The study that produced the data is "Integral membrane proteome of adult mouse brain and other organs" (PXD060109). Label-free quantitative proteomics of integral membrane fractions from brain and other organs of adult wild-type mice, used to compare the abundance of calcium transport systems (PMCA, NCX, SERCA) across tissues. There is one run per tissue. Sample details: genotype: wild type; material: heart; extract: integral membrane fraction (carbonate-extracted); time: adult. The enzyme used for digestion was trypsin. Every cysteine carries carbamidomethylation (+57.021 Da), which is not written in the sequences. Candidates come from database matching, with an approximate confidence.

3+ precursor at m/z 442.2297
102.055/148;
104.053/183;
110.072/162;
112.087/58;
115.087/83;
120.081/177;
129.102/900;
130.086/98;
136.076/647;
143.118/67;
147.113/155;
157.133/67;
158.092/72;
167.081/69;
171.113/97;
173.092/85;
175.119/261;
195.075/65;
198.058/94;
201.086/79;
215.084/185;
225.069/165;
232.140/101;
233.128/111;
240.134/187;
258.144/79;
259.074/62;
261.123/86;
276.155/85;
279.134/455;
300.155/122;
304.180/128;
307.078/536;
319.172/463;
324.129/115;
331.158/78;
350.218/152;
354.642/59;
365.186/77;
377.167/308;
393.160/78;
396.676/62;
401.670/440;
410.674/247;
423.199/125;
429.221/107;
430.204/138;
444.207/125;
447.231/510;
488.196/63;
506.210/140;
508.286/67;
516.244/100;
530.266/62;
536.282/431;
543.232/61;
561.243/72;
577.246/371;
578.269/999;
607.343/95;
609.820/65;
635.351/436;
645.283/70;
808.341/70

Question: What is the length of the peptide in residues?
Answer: 12 residues in total.

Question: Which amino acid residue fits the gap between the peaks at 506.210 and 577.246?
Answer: gap=71.036; residue=alanine (A); residue mass=71.037

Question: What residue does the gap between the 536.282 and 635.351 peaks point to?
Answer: Here the gap is 99.069, a match for valine (V) with its residue mass of 99.068.

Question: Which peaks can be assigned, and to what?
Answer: 377.167 y(3) +KDD; 506.210 y(4) +E; 577.246 y(5) +A; 350.218 b(3) +VLH; 536.282 b(5) +GE; 635.351 b(6) +V; 488.196 y(4)-H2O; 508.286 a(5); 102.055 imm. E; 110.072 imm. H

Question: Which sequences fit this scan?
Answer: VLHGEVIAEKDD (confidence 0.99)

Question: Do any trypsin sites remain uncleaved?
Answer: Yes; the enzyme missed 1, after K10.

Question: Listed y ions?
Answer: y3, y4 and y5.

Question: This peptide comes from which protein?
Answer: Very-long-chain (3R)-3-hydroxyacyl-CoA dehydratase 1 (Hacd1, Q9QY80), residues 270 to 281.